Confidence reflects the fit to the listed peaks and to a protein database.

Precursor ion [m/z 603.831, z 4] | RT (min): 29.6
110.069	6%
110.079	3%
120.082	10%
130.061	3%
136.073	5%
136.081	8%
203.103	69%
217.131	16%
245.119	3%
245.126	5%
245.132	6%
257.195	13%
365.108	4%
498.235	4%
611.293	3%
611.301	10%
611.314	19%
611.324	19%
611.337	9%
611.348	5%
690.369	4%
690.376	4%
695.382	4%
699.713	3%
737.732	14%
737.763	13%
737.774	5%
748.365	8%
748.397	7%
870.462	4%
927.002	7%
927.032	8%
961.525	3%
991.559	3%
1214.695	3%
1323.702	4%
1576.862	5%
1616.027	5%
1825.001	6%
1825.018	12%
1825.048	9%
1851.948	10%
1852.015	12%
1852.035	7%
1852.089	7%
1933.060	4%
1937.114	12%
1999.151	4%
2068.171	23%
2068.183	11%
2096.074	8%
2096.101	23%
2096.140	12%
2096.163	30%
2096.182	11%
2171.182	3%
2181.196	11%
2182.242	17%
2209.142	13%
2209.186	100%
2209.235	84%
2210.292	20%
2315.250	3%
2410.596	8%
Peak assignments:
203.103 y2 +PS
611.314 b5
1576.862 b12
870.462 b13^2 +Y
927.002 b14^2 +L
699.713 b16^3 +PF
110.069 immonium H
120.082 immonium F
136.073 immonium Y
Rank 1: LPREDHLFRKFHYLPFLPS
Conf.: good
PTMs: none | Intensity explained: 16% | Bond coverage: 6 of 18 | Neutral mass: 2411.295 Da | Residues the ladder does not order: L1-D5, H6-H12, P15-F16, P18-S19

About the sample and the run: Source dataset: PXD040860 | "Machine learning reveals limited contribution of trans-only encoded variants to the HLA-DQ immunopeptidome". Taxonomy: Homo sapiens. Conditions of this sample: run type: fraction series; strain: IHW09063; material: HLA-homozygous B lymphoblastoid cells; medium: RPMI with 15% fetal bovine serum and sodium pyruvate; extract: HLA-DQ-bound peptides (SPVL3 antibody affinity eluate); fraction: RP-HPLC fraction 25. The peptides were not produced by a protease digestion step. Acquisition was done on TripleTOF 5600.